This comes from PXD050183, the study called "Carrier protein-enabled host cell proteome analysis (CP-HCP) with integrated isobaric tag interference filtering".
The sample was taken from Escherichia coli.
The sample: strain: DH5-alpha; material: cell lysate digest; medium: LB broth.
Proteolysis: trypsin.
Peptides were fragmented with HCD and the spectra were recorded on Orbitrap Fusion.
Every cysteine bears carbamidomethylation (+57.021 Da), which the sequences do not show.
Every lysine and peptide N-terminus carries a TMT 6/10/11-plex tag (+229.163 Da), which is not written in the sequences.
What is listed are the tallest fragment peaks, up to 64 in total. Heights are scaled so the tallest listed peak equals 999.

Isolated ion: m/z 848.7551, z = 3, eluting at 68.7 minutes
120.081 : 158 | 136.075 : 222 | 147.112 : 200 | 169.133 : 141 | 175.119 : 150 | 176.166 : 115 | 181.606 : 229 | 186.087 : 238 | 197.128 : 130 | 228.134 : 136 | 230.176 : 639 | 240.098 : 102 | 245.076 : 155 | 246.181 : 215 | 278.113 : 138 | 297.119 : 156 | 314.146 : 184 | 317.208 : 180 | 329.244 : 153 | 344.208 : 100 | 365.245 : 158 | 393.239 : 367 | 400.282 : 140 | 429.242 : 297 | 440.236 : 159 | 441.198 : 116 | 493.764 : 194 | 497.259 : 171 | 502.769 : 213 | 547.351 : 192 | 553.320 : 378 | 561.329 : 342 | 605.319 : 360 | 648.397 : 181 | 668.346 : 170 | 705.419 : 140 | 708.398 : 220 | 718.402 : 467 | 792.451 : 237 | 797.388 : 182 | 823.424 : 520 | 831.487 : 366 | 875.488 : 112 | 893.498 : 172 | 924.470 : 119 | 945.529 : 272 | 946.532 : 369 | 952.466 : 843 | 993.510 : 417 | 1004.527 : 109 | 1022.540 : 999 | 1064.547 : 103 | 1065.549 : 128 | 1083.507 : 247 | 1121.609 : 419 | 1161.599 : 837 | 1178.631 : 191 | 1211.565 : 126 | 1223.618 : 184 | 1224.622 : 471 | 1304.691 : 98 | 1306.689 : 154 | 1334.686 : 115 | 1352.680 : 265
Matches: {"SPFFDEMQATPAPVEDIHGAR": "99%"}
Modified residues: only the fixed ones | Monoisotopic mass: 2543.2318 Da | Explained intensity: 34% | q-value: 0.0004 | Neutral mass: 2543.243 Da | Order not fixed by the main ion series: S1-F3, A9-T10, P13-V14, H18-A20
Peaks accounted for:
mz,ion
175.119,y1
440.236,y4
553.320,y5
668.346,y6
797.388,y7
993.510,y9
497.259,y9^2+
1064.547,y10
1161.599,y11
561.329,b3
708.398,b4
823.424,b5
952.466,b6
1083.507,b7
1211.565,b8
924.470,a6
441.198,int. PVED
120.081,imm F
1065.549,y10 isotope